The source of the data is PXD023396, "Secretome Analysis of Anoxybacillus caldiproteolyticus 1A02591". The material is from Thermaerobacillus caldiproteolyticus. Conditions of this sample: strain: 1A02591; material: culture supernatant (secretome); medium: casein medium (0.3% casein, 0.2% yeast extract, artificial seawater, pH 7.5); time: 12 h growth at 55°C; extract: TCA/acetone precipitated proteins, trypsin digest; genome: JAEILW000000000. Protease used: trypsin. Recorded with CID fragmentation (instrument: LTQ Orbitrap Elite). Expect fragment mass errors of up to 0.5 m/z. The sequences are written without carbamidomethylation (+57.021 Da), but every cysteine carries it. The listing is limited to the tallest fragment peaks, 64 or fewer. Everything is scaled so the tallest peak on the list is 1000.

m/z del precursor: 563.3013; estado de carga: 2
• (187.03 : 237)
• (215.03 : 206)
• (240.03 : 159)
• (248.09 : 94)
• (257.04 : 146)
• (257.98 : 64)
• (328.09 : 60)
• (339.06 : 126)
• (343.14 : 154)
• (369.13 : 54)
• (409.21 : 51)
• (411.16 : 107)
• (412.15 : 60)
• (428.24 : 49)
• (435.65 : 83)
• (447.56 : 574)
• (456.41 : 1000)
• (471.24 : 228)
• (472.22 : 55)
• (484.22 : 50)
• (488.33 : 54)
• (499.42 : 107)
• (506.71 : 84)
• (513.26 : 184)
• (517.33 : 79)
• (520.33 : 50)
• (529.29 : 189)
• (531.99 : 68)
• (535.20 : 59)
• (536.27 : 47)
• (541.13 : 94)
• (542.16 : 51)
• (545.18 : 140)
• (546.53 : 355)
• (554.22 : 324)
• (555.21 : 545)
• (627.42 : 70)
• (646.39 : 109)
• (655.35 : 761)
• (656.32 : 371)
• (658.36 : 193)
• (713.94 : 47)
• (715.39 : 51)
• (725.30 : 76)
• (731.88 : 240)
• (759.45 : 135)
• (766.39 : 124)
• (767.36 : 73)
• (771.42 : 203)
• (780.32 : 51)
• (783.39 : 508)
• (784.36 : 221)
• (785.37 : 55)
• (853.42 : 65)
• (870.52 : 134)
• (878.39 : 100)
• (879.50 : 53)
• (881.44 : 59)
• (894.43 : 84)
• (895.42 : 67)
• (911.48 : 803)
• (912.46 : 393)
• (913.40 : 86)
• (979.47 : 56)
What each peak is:
y2+: 248.09
y3+: 411.16
y5+: 655.35
y5++: 328.09
y6+: 783.39
y7+: 911.48
y7++: 456.41
y8++: 513.26
b2+: 215.03
b3+: 343.14
b4+: 471.24
b6+: 715.39
b7+: 878.39
b8+: 979.47
y6-NH3+: 766.39
y7-NH3+: 894.43
a2+: 187.03
prec-H2O++: 554.22
prec-NH3++: 555.21
b4+ isotope: 472.22
y5+ isotope: 656.32
y6-NH3+ isotope: 767.36
y6+ isotope: 784.36
b7+ isotope: 879.50
y7+ isotope: 912.46
Top hit: TLQQPFYTK (99%)
PTMs: none; Elemental formula: C53H80N12O15; Monoisotopic mass: 1124.5866 Da; Mass error: +1.3 ppm; Cleavages seen: 7 of 8; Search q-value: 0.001; Residues whose order the peaks leave open: P5-F6